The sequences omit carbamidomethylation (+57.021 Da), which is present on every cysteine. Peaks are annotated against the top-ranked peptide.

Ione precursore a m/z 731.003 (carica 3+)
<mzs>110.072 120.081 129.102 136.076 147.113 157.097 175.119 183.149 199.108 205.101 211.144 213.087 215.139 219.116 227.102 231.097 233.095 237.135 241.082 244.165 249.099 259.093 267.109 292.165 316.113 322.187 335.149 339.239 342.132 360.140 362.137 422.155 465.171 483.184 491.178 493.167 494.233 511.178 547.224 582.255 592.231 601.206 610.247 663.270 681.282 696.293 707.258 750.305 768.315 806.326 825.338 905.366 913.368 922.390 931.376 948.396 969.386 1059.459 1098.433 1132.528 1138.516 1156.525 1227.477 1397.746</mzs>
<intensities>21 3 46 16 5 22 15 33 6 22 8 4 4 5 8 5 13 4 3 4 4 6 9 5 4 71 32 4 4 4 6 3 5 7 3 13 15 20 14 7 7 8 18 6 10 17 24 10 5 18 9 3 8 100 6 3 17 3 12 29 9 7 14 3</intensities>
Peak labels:
175.119	y(1) +R
322.187	y(2) +F
494.233	y(4) +GD
696.293	y(6) +SD
825.338	y(7) +E
922.390	y(8) +P
1132.528	y(10) +PI
511.178	b(4)
610.247	b(5) +V
681.282	b(6) +A
768.315	b(7) +S
931.376	b(8) +Y
1156.525	b(10) +KP
905.366	y(8)-NH3
493.167	b(4)-H2O
592.231	b(5)-H2O
663.270	b(6)-H2O
750.305	b(7)-H2O
913.368	b(8)-H2O
1138.516	b(10)-H2O
483.184	a(4)
582.255	a(5)
183.149	int. PI-CO
199.108	int. PE-CO
211.144	int. PI
227.102	int. PE
237.135	int. HV
249.099	int. EH-H2O
267.109	int. EH
292.165	int. YK
339.239	int. KPI
601.206	int. PESDGD
110.072	imm. H
120.081	imm. F
136.076	imm. Y
Top hit: EDEHVASYKPIPESDGDFR, very strong, 98%
Matched intensity: 63%; Bond coverage: 13 of 18; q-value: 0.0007; Protein: alpha-glucosidase (LOC118275538, A0A9R0EUG7); Position in protein: 18-36; Residues whose order the peaks leave open: E1-H4, S14-D15, G16-D17

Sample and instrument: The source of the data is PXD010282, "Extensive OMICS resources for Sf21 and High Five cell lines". Species in the dataset: Spodoptera frugiperda and Trichoplusia ni. Protease: trypsin. The software merged each recognised isotope cluster into one peak at charge 1.